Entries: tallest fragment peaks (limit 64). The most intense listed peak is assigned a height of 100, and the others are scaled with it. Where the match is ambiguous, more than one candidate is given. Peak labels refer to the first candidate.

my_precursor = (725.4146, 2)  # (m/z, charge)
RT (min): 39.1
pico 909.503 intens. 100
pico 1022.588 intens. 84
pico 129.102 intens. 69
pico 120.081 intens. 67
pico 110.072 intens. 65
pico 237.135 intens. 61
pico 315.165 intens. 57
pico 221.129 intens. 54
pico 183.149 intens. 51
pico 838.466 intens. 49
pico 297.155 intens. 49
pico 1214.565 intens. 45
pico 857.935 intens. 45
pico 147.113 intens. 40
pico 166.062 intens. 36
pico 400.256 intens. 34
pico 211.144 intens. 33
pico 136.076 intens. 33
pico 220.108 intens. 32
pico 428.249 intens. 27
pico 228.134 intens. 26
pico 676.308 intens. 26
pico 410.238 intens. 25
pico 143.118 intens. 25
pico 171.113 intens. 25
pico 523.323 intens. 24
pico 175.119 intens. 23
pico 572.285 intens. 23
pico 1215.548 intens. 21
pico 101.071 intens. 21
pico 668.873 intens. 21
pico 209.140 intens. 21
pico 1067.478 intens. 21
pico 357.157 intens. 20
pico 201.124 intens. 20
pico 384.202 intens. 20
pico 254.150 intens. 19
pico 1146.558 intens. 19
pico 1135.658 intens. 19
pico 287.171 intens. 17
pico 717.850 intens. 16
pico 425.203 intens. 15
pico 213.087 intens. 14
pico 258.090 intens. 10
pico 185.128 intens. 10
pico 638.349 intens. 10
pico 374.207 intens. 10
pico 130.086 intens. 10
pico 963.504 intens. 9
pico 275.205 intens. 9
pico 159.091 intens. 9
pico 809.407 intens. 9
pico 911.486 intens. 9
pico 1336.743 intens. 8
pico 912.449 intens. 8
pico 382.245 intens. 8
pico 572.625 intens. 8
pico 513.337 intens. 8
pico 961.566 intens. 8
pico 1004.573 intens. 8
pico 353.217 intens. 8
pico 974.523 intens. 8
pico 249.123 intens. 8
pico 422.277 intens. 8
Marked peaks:
147.113,y1
275.205,y2
422.277,y3
523.323,y4
638.349,y5
838.466,y7
909.503,y8
1022.588,y9
1135.658,y10
1336.743,y13
668.873,y13^2
171.113,b2
228.134,b3
315.165,b4
428.249,b5
129.102,y1-H2O
130.086,y1-NH3
1004.573,y9-H2O
297.155,b4-H2O
410.238,b5-H2O
143.118,a2
287.171,a4
400.256,a5
185.128,int LA
201.124,int SI
221.129,int TF-CO
249.123,int TF
120.081,F immonium
Possible identities:
  IGGSILASLDTFKK (confidence 0.90)
Modifications: none
Matched intensity: 53%
Backbone bonds with an ion: 12 of 13
Residues whose order the peaks leave open: S8-L9

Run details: The sample under study is from Homo sapiens. Conditions of this sample: run type: fraction series; strain: Hep3B; material: cells; health: hepatocellular carcinoma; method: Q Exactive, data-dependent LC-MS/MS; fraction: fraction 19. Dissociation method: HCD.